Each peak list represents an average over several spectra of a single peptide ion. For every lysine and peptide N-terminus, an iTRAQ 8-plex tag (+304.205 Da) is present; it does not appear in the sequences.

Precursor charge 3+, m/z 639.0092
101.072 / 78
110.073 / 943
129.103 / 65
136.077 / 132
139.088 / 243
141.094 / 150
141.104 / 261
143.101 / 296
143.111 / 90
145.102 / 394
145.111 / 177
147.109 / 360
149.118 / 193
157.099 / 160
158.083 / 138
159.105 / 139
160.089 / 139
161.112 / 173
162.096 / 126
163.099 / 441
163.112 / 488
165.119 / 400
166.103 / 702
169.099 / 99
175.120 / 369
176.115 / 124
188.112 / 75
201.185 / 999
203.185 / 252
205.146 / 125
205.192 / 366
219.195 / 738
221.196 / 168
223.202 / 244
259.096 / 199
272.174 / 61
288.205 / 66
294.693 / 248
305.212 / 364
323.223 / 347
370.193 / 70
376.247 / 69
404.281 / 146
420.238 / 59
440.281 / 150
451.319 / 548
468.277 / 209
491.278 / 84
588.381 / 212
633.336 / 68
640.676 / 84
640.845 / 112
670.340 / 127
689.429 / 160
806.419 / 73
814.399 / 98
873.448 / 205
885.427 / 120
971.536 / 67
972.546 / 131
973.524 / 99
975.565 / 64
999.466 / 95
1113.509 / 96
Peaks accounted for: 451.319 is y1 | 588.381 is y2 | 294.693 is y2(2+) | 689.429 is y3 | 468.277 is b1 | 670.340 is b3 | 814.399 is b5 | 885.427 is b6 | 999.466 is b7 | 1113.509 is b8 | 440.281 is a1 | 633.336 is prec-NH3(3+) | 110.073 is imm(H) | 136.077 is imm(Y) | 305.212 is cleaved tag
Leading candidate: YSDGSANNLTHK [high, 99%]
Mods: only the fixed ones
Explained intensity: 25%
Bond coverage: 9 of 11
Protein: Ribonucleoside-diphosphate reductase 1 subunit alpha (nrdA, P00452)
Location: 531-542
Organism: Escherichia coli

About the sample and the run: The sample was obtained from Escherichia coli. Ions fragmented via HCD.